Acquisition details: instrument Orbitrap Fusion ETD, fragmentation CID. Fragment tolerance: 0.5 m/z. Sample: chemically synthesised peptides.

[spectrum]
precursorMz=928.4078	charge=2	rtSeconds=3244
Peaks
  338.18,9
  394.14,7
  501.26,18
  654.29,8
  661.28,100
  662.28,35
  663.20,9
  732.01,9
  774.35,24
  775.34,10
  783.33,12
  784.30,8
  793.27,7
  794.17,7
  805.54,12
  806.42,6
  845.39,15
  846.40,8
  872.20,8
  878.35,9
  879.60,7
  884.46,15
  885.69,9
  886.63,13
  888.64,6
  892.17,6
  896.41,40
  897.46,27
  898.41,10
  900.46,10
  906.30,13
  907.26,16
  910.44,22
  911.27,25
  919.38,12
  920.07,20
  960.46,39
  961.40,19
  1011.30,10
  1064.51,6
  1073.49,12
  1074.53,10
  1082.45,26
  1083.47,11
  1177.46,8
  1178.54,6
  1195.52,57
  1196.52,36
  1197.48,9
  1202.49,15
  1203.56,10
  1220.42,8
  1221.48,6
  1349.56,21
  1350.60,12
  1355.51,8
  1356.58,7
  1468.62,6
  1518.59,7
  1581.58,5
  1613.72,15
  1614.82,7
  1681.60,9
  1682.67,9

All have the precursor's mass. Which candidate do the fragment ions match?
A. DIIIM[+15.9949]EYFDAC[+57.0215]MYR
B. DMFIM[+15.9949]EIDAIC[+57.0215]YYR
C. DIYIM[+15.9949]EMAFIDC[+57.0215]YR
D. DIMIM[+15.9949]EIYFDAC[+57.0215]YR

The answer is DMFIM[+15.9949]EIDAIC[+57.0215]YYR, option B.

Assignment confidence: 99%
Matched peaks:
m/z 338.18: y2
m/z 501.26: y3
m/z 661.28: y4
m/z 774.35: y5
m/z 845.39: y6
m/z 960.46: y7
m/z 1073.49: y8
m/z 1202.49: y9
m/z 1349.56: y10
m/z 732.01: y11++
m/z 805.54: y12++
m/z 394.14: b3
m/z 654.29: b5
m/z 783.33: b6
m/z 896.41: b7
m/z 1011.30: b8
m/z 1082.45: b9
m/z 1195.52: b10
m/z 1355.51: b11
m/z 1518.59: b12
m/z 1681.60: b13
m/z 878.35: b7-H2O
m/z 1064.51: b9-H2O
m/z 1177.46: b10-H2O
m/z 919.38: precursor-H2O++
m/z 662.28: y4 isotope
m/z 775.34: y5 isotope
m/z 846.40: y6 isotope
m/z 897.46: b7 isotope
m/z 961.40: y7 isotope
m/z 1074.53: y8 isotope
m/z 1083.47: b9 isotope
m/z 1196.52: b10 isotope
m/z 1203.56: y9 isotope
m/z 1350.60: y10 isotope
m/z 1356.58: b11 isotope
m/z 1682.67: b13 isotope